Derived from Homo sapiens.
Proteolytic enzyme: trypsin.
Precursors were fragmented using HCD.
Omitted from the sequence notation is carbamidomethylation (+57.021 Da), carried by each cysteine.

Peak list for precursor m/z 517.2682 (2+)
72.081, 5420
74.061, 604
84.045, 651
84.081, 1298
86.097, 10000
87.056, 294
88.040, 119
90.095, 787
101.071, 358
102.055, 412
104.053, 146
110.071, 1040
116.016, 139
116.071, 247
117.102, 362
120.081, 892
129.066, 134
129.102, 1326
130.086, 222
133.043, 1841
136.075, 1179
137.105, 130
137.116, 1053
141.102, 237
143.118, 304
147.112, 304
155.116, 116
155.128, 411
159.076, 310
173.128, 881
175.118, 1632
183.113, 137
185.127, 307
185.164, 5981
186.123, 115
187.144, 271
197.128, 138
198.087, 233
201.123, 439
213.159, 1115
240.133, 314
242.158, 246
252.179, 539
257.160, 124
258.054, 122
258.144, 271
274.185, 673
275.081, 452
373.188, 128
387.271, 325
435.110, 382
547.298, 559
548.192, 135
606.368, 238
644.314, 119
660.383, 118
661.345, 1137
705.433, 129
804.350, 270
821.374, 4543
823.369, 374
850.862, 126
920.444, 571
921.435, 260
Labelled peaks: 175.118 (y1), 274.185 (y2), 387.271 (y3), 547.298 (y4), 661.345 (y5), 821.374 (y6), 920.444 (y7), 213.159 (b2), 373.188 (b3), 257.160 (y2-NH3), 644.314 (y5-NH3), 804.350 (y6-NH3), 185.164 (a2), 275.081 (int. CN), 435.110 (int. CNC), 548.192 (int. CNCL), 72.081 (imm V), 86.097 (imm L/I), 87.056 (imm N), 133.043 (imm C(cam))
Best match: LVCNCLVR - 0.99
Modifications: only the fixed ones
Chemical formula: C42H76N14O12S2
Bonds covered: 7 of 7
Order not fixed by the main ion series: none